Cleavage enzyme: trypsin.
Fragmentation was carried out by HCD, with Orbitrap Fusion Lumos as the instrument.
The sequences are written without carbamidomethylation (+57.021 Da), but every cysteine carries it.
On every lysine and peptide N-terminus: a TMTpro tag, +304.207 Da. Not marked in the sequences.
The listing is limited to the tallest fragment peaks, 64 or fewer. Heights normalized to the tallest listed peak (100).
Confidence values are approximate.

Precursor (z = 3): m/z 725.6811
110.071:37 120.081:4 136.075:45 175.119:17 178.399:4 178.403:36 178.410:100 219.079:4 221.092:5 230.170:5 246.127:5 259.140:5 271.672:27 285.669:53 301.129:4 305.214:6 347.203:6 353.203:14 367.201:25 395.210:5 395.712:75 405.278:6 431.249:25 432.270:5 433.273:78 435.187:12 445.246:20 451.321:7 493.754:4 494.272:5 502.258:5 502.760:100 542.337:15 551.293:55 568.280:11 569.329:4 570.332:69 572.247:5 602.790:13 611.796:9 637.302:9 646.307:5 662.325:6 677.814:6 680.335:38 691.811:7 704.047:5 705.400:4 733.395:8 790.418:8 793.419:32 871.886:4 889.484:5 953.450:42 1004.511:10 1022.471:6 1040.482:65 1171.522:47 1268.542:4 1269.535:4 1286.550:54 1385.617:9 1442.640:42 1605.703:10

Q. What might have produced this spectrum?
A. QHYGVDMSCLEGFATR (0.99)

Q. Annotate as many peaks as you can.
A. 502.760 -> b6++, 433.273 -> b1+, 395.712 -> b4++, 570.332 -> b2+, 1040.482 -> y9+, 551.293 -> y5+, 1286.550 -> y11+, 285.669 -> b2++, 1171.522 -> y10+, 136.075 -> imm Y, 1442.640 -> y13+, 953.450 -> y8+, 680.335 -> y6+, 110.071 -> imm H, 793.419 -> y7+, 367.201 -> b3++, 445.246 -> b5++, 175.119 -> y1+, 542.337 -> a2+, 602.790 -> b8-H2O++, 435.187 -> int YGVD, 568.280 -> b7++, 1605.703 -> y14+, 1004.511 -> b6+, 1385.617 -> y12+, 611.796 -> b8++, 733.395 -> b3+, 790.418 -> b4+, 691.811 -> b9++, 662.325 -> y6-H2O+, 405.278 -> a1+, 347.203 -> y3+, 305.214 -> cleaved tag, 1022.471 -> y9-H2O+, 494.272 -> y4+, 221.092 -> int YG, 889.484 -> b5+, 259.140 -> y2-NH3+, 871.886 -> y15++, 1269.535 -> y11-NH3+, 493.754 -> b6-H2O++, 120.081 -> imm F, 705.400 -> a3+, 219.079 -> int MS, 1268.542 -> y11-H2O+, 301.129 -> int HY

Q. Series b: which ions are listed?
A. b1, b2, b3, b4, b5, b6, b7, b8 and b9.

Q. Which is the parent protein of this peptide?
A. Protein arginine N-methyltransferase 6 (PRMT6, Q96LA8), residues 213 to 228.